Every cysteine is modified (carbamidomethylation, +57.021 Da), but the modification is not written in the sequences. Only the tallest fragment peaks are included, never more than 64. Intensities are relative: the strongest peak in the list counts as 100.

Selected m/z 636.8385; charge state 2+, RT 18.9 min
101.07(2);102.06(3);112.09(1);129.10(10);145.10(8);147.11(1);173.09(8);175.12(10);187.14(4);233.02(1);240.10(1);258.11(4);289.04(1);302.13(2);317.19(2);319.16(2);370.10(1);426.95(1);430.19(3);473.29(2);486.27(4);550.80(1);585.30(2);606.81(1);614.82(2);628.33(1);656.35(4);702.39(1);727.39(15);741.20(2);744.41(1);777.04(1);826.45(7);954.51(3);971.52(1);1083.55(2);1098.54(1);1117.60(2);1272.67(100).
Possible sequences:
1. TAEQVAAERAAR - confident
Mods: none; Molecular formula: C51H89N19O19; Precursor mass error: +3.3 ppm; Matched intensity: 82%; From protein: Large ribosomal subunit protein uL30A (RPL7A, P05737); Order not fixed by the main ion series: T1-A2, A6-E8
Annotation: 1272.67 [p], 727.39 [y7-NH3], 175.12 [y1], 173.09 [b2], 145.10 [a2], 826.45 [y8-NH3], 486.27 [y9 2+], 656.35 [y6-NH3], 430.19 [b4], 102.06 [immonium E], 954.51 [y9-NH3], 317.19 [y3], 585.30 [y5-NH3], 302.13 [b3], 1083.55 [y10-NH3], 473.29 [y4], 101.07 [immonium Q], 744.41 [y7], 628.33 [p-NH3 2+], 550.80 [y10 2+], 112.09 [immonium R-NH3]

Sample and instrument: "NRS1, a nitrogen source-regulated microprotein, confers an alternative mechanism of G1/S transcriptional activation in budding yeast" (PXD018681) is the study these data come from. Taxon: Saccharomyces cerevisiae. Sample details: strain: S288C (BY4741); material: cells; extract: anti-MYC immunoprecipitate. Peptides were generated by digestion with trypsin. Instrument = Q Exactive HF.